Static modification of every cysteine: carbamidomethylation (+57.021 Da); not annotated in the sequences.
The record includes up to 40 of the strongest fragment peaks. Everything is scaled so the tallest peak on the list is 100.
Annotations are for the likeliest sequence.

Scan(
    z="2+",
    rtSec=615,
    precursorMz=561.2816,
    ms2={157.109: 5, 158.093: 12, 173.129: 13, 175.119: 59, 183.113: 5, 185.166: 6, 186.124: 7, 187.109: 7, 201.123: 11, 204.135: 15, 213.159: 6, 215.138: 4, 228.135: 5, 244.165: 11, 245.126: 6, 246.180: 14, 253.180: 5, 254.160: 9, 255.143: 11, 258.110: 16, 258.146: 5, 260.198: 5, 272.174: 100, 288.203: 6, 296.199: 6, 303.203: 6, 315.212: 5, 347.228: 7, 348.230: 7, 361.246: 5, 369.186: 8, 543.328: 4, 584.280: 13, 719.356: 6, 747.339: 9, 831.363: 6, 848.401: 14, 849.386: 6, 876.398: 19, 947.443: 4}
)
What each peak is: 246.180 [y2]; 254.160 [b2]; 369.186 [b3]; 584.280 [b5]; 747.339 [b6]; 947.443 [y8-H2O]
First choice: RPDNTYEVK
Estimated probability: 80%
Not ruled out: other (prob. 20%)
Measured neutral mass: 1120.549 Da

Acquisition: The sample originates from Homo sapiens. Experimental condition: material: chorionic villus. The proteins had been digested by trypsin. Instrument used: Q Exactive.